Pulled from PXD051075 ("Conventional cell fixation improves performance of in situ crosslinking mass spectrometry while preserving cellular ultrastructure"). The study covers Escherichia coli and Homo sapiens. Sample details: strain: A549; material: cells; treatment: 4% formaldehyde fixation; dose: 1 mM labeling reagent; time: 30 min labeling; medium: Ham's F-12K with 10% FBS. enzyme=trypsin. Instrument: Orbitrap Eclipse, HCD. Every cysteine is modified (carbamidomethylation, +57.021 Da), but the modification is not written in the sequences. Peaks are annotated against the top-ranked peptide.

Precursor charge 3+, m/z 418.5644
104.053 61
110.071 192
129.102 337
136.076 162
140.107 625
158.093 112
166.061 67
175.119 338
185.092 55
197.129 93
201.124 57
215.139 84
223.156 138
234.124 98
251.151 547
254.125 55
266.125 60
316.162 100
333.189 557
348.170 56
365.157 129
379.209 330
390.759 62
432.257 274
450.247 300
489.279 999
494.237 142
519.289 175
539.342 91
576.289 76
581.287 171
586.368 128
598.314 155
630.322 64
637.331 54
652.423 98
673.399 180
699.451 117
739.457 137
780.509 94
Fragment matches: 175.12: y1 +R, 333.19: y3 +GT, 432.26: y4 +V, 489.28: y5 +G, 673.40: y6 +K(+56.03), 251.15: b2 +LH, 379.21: b3 +Q, 450.25: b4 +A, 581.29: b5 +M, 158.09: y1-NH3, 316.16: y3-NH3, 223.16: a2, 266.13: int(HQ), 104.05: imm M, 110.07: imm H
Call: LHQAMK(+56.03)GVGTR (high, 90%)
Modified residues: propionylation on K6; Calculated mass: 1252.6710 Da; Share of listed intensity explained: 58%; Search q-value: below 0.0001; Protein: Annexin A1 (ANXA1, P04083); Species: Homo sapiens; Neutral mass: 1252.671 Da